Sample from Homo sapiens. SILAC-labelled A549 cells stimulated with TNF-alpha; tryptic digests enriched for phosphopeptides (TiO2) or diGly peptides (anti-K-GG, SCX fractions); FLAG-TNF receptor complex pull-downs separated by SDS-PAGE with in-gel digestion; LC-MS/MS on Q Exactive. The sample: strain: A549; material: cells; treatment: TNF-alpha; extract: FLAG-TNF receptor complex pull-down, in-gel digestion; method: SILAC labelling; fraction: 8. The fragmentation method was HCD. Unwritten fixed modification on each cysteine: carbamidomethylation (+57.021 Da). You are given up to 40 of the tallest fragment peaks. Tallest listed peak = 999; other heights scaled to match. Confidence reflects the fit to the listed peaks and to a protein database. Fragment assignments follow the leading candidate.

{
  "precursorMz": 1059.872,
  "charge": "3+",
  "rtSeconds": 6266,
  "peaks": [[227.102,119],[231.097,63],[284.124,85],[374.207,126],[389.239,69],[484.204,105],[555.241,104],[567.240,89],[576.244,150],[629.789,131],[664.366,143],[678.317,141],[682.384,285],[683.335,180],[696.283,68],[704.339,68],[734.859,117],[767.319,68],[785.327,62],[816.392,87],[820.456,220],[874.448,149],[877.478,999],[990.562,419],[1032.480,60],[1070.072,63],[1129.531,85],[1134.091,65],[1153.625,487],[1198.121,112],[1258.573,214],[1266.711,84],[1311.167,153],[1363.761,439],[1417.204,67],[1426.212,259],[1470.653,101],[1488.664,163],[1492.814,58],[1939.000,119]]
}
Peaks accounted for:
mz,ion
389.24,y3 +LEK
664.37,y5 +FQ
820.46,y7 +GV
877.48,y8 +G
990.56,y9 +L
1153.63,y10 +Y
1266.71,y11 +I
1363.76,y12 +P
682.38,y12++
1492.81,y13 +E
1939.00,y16 +PWY
1134.09,y19++ +EAK
1198.12,y21++ +GA
1311.17,y23++ +PE
1426.21,y25++ +ET
1417.20,y25-H2O++
227.10,internal PE
231.10,internal ET
284.12,internal PEG
374.21,internal PIY
484.20,internal PEGAE
555.24,internal PEGAEA
576.24,internal PWYE
Candidate: (ac)-QRETPEGAEAKPWYEPIYLGGVFQLEK (0.99)
Formula: C147H217N35O44 | Share of listed intensity explained: 72% | Bonds covered: 14 of 26 | From protein: Tumor necrosis factor (TNF, P01375) | Protein positions: 178-204 | Organism: Homo sapiens | Measured neutral mass: 3176.594 Da | Stretches of unproven order: Q1-R2, E3-T4, P5-E6, G7-A8, E9-K11, P12-Y14, G21-V22, F23-Q24, L25-K27